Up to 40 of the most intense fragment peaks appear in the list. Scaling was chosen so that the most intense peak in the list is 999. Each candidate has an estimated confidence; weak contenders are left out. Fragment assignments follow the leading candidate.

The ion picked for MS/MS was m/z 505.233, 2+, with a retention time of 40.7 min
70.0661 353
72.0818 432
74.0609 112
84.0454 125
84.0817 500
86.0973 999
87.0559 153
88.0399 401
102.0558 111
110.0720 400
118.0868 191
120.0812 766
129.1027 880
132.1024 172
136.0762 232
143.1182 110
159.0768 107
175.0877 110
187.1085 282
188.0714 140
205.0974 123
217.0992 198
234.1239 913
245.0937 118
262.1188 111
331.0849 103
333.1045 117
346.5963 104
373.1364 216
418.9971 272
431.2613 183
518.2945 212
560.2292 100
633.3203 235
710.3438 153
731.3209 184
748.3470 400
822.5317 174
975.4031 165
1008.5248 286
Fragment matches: 86.10 immonium L/I, 234.12 a2, 120.08 immonium F, 84.08 immonium K-NH3, 88.04 immonium D, 748.35 y7, 633.32 y6, 518.29 y5, 731.32 y7-NH3, 431.26 y4, 132.10 y1, 87.06 a1, 245.09 b2-NH3, 262.12 b2
Call: NFDDSKNGL, probability 0.99
Modified residues: none | Calculated monoisotopic mass: 1008.4512 Da | Share of listed intensity explained: 49% | Bond coverage: 5 of 8 | Source protein: Switch-associated protein 70 (SWAP70, Q9UH65) | Residues: 165-173 | Precursor neutral mass: 1008.451 Da | Order not shown by the fragments: N1-F2, K6-G8

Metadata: Sample origin: Homo sapiens. Experimental condition: extract: MHC class I immunoprecipitated peptides. The spectra come from peptides that were not subjected to protease digestion. The experiment used orbitrap as its mass spectrometer.